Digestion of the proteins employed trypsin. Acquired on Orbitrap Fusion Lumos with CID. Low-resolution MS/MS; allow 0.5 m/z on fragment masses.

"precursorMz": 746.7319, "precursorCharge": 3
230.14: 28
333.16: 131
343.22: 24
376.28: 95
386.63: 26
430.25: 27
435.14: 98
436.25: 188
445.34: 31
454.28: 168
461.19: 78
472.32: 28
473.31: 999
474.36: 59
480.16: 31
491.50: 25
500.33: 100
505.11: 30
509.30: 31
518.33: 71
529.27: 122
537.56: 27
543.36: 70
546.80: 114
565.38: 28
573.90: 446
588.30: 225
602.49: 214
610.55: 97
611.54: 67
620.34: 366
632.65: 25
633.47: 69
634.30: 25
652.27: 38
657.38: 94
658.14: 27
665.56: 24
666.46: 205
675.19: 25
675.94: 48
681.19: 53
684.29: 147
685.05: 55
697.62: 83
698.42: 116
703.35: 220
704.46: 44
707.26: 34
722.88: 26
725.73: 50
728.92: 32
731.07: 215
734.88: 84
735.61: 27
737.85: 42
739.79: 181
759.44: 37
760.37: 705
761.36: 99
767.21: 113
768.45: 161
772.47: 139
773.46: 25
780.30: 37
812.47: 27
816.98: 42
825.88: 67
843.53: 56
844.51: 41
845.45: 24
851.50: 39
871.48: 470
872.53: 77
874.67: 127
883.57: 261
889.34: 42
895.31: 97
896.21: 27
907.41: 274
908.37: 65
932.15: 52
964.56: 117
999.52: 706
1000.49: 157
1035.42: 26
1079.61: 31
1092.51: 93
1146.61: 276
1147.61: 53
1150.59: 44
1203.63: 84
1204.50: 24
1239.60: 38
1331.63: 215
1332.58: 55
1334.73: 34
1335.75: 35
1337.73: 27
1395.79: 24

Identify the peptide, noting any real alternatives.
(+229.16)-SLLNDVQFGQFGDDPK(+229.16)
Certainty: almost certain, 99%

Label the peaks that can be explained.
- y1+, 376.28
- b2+, 430.25
- b6++, 436.25
- y6++, 454.28
- y2+, 473.31
- y2+ iso1, 474.36
- b7++, 500.33
- b3+, 543.36
- y8++, 546.80
- b8++, 573.90
- y3+, 588.30
- b9++, 602.49
- y9++, 620.34
- b4+, 657.38
- b10++, 666.46
- y10++, 684.29
- y4+, 703.35
- y4+ iso1, 704.46
- b11-H2O++, 731.07
- b11++, 739.79
- y5+, 760.37
- y5+ iso1, 761.36
- b12++, 768.45
- b5+, 772.47
- b5+ iso1, 773.46
- b13++, 825.88
- a6+, 843.53
- b6+, 871.48
- b6+ iso1, 872.53
- b14-H2O++, 874.67
- b14++, 883.57
- y6+, 907.41
- y6+ iso1, 908.37
- b7+, 999.52
- b7+ iso1, 1000.49
- y7+, 1035.42
- y8+, 1092.51
- b8+, 1146.61
- b8+ iso1, 1147.61
- b9+, 1203.63
- b9+ iso1, 1204.50
- y9+, 1239.60
- b10+, 1331.63
- b10+ iso1, 1332.58

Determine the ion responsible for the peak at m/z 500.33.
At m/z 500.33: b7++, corresponding to the first 7 residues (SLLNDVQ), charge 2+.

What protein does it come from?
Cyclin-K (CCNK, O75909), residues 122 to 137.

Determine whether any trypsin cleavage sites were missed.
No missed cleavages.

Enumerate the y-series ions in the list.
y1, y2, y3, y4, y5, y6, y7, y8, y9 and y10.